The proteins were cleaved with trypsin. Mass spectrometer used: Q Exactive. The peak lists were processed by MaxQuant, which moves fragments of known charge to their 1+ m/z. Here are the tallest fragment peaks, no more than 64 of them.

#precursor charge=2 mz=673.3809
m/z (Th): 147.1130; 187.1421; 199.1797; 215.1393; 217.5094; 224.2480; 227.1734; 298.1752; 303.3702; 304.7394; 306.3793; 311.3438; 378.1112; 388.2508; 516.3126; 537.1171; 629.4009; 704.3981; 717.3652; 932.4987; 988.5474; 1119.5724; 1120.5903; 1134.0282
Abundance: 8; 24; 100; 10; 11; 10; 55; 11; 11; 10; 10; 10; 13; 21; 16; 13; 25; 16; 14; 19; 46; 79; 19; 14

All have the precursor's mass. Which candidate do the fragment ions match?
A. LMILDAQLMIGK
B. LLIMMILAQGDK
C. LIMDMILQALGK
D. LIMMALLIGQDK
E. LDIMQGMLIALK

Pick C, LIMDMILQALGK. Matched b and y fragment ions: 2 for A, 3 for B, 8 for C, 4 for D and 1 for E.

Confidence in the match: very high, 99%
What each peak is:
ion	m/z
y1	147.1130
a2	199.1797
b2	227.1734
internal MDM	378.1112
y4	388.2508
y5	516.3126
y6	629.4009
b6	717.3652
y9	988.5474
y10	1119.5724